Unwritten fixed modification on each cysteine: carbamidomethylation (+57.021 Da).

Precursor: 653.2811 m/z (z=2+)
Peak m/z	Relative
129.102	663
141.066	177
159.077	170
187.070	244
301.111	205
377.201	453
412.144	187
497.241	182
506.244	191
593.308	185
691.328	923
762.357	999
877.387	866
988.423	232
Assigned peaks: 129.102: y1-H2O, 159.077: a2, 187.070: b2, 301.111: b3, 377.201: y3, 412.144: b4-NH3, 506.244: y4, 691.328: y6, 762.357: y7, 877.387: y8, 988.423: y9-NH3
ID: ADNQDAGQETEK
Certainty: very strong
Formula: C50H80N16O25
Monoisotopic mass: 1304.5481 Da
Precursor error: -0.3 ppm
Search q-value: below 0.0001
Measured neutral mass: 1304.548 Da
Order not fixed by the main ion series: A1-D2, G7-Q8, T10-K12

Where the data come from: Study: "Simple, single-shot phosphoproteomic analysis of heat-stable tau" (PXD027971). The study's record names Macaca mulatta and Rattus norvegicus. Recorded for this sample: material: dorsolateral prefrontal cortex; time: 25.3 years of age; age group: aged; extract: heat-stable fraction, total lysate (unenriched). Protease used: trypsin. Note that the instrument was Q Exactive.